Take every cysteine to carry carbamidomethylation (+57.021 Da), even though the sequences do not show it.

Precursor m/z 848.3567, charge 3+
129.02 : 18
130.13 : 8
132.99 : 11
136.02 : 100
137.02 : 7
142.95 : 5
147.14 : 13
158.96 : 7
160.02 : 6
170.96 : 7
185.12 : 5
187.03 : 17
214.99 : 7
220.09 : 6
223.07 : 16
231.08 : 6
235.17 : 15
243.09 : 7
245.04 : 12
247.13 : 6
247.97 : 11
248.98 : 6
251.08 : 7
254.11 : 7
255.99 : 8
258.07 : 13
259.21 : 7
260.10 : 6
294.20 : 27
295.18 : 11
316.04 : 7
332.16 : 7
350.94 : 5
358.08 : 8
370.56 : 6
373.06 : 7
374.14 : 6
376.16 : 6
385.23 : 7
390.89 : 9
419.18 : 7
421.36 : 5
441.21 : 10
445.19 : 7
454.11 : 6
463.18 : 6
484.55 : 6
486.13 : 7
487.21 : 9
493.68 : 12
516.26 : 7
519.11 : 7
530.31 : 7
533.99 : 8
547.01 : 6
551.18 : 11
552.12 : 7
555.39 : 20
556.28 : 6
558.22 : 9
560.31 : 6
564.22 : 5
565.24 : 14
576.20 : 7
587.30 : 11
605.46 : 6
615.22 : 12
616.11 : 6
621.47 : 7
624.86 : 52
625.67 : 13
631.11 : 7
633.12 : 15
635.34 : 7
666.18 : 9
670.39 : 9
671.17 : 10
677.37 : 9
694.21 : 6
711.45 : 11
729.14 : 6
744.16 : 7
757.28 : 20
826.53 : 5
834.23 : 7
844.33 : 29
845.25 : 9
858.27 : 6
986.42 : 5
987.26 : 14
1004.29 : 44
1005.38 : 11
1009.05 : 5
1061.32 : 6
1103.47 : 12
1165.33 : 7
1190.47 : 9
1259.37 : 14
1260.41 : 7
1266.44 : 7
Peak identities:
147.14: y1+ +K
294.20: y2+ +F
441.21: y3+ +F
555.39: y4+ +N
670.39: y5+ +D
757.28: y6+ +S
844.33: y7+ +S
1103.47: y9+ +VC
1266.44: y10+ +Y
677.37: y11++ +S
170.96: b2+ +IG
258.07: b3+ +S
633.12: b6+ +MDE
1061.32: b10+
1190.47: b11+ +E
129.02: y1-H2O+
486.13: b5-H2O+
615.22: b6-H2O+
1259.37: b12-H2O+
987.26: y8-NH3+ or b9-NH3+
1004.29: y8+ or b9+
136.02: immonium Y
556.28: y4+ iso1
616.11: b6-H2O+ iso1
845.25: y7+ iso1
1260.41: b12-H2O+ iso1
Top candidate: IGSMDELEEGESYVCSSDNFFK
Certainty: 99%
Modified residues: only the fixed ones
Error: -1.3 ppm
Backbone bonds with an ion: 14 of 21
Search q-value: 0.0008
Protein: Neuronal migration protein doublecortin (Dcx, Q9ESI7)
Position in protein: 113-134
Organism: Rattus norvegicus
Precursor neutral mass: 2542.048 Da
Stretches of unproven order: I1-G2, M4-E6, L7-G10, V14-C15

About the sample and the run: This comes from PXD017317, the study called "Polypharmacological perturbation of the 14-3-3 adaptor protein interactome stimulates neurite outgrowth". Organism(s): Rattus norvegicus. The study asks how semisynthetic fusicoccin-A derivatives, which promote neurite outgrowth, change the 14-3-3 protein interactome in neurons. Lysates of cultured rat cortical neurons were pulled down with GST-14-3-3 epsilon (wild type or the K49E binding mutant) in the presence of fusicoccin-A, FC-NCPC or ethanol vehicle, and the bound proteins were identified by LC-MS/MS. Recorded for this sample: material: cortical neuron lysate; time: 7 days in vitro; extract: GST-14-3-3 epsilon pull-down. The protein sample was treated with trypsin for digestion. For these measurements the instrument was Orbitrap Fusion. MS2 resolution: low (0.5 m/z tolerance).